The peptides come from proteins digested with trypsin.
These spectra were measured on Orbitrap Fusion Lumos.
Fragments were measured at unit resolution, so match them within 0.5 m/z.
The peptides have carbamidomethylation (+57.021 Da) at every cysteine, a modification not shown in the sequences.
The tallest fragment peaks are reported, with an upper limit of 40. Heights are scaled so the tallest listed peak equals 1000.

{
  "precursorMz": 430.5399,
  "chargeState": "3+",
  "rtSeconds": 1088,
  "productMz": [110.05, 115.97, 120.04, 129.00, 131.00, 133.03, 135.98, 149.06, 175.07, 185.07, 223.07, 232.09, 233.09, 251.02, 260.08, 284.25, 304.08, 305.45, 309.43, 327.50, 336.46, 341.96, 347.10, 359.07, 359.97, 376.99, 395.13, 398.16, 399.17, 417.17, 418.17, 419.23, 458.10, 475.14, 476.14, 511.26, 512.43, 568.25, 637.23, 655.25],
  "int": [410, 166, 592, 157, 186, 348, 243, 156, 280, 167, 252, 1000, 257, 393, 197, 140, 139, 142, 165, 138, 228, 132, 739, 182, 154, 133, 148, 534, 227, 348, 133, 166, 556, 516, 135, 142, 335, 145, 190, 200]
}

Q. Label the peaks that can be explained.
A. y1 +R = 175.07 | y2 +G = 232.09 | y3 +D = 347.10 | y4 +Q = 475.14 | b3 +FLH = 398.16 | b4 +I = 511.26 | b5 +G = 568.25 | b6 +S = 655.25 | y4-NH3 = 458.10 | immonium H = 110.05 | immonium F = 120.04 | y4 isotope = 476.14

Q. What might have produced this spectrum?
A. FLHIGSCQDGR (0.99)